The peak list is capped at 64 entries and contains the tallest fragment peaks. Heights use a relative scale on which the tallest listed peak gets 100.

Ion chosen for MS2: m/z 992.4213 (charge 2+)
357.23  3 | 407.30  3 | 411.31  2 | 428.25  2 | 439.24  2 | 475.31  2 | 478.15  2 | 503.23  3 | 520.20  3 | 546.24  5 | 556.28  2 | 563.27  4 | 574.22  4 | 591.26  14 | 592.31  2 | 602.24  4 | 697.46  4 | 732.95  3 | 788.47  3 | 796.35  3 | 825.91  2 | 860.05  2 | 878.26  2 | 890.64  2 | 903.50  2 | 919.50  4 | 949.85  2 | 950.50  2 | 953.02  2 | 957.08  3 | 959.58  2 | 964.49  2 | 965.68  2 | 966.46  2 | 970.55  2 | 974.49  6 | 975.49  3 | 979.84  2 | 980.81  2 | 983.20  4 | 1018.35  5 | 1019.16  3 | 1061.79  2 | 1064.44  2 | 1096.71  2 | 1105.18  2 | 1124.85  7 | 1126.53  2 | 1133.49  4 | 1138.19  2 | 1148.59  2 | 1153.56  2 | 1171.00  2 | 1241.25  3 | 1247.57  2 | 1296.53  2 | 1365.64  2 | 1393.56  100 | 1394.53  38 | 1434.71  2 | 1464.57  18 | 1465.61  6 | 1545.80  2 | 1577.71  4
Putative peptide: YNELAPYDDDWYYTR
Certainty: secure, 99%
Precursor error: -2.1 ppm
Peak identities:
  439.24 y_3
  503.23 b_4-NH3
  520.20 b_4
  563.27 a_5
  574.22 b_5-NH3
  591.26 b_5
  592.31 b_5 13C
  602.24 y_4
  697.46 y_10++
  732.95 y_11++
  788.47 y_5
  1018.35 y_7
  1019.16 y_7 13C
  1064.44 b_9-NH3
  1133.49 y_8
  1393.56 y_10
  1394.53 y_10 13C
  1464.57 y_11
  1465.61 y_11 13C
  1577.71 y_12

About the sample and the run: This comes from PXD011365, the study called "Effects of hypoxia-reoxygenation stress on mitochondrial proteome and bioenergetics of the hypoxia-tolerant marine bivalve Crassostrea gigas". The sample was prepared from Magallana gigas. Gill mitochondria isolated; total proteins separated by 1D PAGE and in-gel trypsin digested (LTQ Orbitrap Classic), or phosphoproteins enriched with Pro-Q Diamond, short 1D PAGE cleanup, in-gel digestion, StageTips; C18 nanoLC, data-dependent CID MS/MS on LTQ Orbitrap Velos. Sample conditions: material: gill mitochondria; extract: phosphoprotein-enriched mitochondrial proteins. Digested with trypsin. Fragments were measured at unit resolution, so match them within 0.5 m/z.